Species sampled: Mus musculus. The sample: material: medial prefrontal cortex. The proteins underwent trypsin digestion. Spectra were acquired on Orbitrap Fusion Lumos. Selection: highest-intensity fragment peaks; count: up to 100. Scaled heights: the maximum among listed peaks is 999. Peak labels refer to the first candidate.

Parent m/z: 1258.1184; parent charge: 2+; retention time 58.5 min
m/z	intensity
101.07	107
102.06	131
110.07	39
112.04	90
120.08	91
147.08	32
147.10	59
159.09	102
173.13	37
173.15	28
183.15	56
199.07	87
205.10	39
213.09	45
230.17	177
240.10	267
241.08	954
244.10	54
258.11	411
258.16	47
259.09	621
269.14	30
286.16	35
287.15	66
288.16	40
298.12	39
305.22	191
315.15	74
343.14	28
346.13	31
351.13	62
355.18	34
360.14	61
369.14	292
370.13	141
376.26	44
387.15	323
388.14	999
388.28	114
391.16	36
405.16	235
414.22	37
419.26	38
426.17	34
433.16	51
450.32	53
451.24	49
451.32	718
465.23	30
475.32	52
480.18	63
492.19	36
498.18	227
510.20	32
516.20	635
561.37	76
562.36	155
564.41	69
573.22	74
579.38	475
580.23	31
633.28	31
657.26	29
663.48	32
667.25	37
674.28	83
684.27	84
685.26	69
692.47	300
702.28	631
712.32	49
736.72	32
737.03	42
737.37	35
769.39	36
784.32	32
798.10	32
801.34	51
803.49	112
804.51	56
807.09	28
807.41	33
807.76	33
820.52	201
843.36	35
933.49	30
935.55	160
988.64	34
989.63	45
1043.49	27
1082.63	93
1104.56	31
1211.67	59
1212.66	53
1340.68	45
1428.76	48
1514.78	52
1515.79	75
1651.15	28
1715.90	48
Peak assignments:
mz,ion
388.14,b3
241.08,b2-H2O
451.32,y1
516.20,b4
702.28,b5
259.09,b2
579.38,y2
258.11,int(EQ)
387.15,int(EEQ)
692.47,y3
369.14,int(EEQ-H2O)
240.10,int(EQ-H2O)
498.18,b4-H2O
820.52,y4
305.22,whole tag
935.55,y5
562.36,y2-NH3
370.13,b3-H2O
102.06,a1
803.49,y4-NH3
101.07,immonium Q
159.09,immonium W
1082.63,y6
120.08,immonium F
684.27,b5-H2O
674.28,a5
561.37,y2-H2O
1515.79,y10 M+1
315.15,int(QW)
685.26,b5-NH3
287.15,int(QW-CO)
360.14,a3
1211.67,y7
244.10,int(DQ)
1514.78,y10
801.34,b6
433.16,int(SSEE)
258.16,int(WV-CO)
288.16,int(SLS)
414.22,int(QWV)
391.16,int(FDQ)
286.16,int(WV)
784.32,b6-NH3
346.13,int(SEE)
Candidate: [Acetyl]-SEEQWVSLSSEEFDQLQK[TMTpro] 99%
Modifications: acetylation on the N-terminus and a TMTpro tag on K18
Calculated monoisotopic mass: 2514.2087 Da
Error: +5.4 ppm
Explained intensity: 77%
Observed mass: 2514.222 Da
Order taken from the database: S1-E2, S7-L8, S9-E11